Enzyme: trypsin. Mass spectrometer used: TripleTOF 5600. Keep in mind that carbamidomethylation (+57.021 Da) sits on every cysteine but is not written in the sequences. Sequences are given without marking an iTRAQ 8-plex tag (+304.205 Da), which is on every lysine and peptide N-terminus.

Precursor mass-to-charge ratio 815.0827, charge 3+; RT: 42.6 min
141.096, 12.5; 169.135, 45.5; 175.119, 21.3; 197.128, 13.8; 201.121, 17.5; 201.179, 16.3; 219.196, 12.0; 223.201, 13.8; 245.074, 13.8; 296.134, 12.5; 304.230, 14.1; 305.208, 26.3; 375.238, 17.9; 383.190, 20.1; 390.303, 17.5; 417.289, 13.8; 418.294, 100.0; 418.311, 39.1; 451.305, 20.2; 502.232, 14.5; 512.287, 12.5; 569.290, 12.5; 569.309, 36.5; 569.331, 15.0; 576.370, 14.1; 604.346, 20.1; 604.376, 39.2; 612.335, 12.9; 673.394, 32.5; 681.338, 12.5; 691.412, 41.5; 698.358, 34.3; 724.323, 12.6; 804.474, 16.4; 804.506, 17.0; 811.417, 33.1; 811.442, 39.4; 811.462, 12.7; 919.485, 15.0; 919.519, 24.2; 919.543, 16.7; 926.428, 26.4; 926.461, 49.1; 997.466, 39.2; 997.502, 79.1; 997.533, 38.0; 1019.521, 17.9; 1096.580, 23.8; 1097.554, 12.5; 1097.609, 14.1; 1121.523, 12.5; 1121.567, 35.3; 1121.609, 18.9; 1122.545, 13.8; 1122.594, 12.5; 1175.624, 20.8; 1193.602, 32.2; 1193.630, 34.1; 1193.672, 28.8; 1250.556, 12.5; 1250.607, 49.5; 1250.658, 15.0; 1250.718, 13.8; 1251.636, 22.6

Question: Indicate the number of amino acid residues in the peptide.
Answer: 19 residues long.

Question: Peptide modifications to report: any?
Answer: Nope.

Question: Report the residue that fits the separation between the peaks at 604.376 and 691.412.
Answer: The gap comes to 87.036. The residue that fits is serine (S), residue mass 87.032.

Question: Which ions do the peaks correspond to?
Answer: {"int. PV-CO": 169.135, "y1": 175.119, "int. PV": 197.128, "int. GHT": 296.134, "y3": 375.238, "int. PVAD": 383.190, "a1": 390.303, "b1": 418.294, "int. WSLD": 502.232, "y4": 512.287, "y5": 569.309, "a2": 576.370, "b2": 604.376, "b3-H2O": 673.394, "y6-NH3": 681.338, "b3": 691.412, "y6": 698.358, "b4": 804.506, "y7": 811.442, "b5": 919.519, "y8": 926.461, "y9": 997.502, "y10": 1096.580, "b7": 1121.567, "y11-H2O": 1175.624, "y11": 1193.630, "b8": 1250.607}

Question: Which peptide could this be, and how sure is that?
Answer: LWSLDSDEPVADIEGHTVR
Assignment confidence: 99%

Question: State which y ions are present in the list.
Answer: y1, y3, y4, y5, y6, y7, y8, y9, y10 and y11.

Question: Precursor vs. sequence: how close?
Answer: Error in ppm: -2.9 (calculated m/z 815.0851).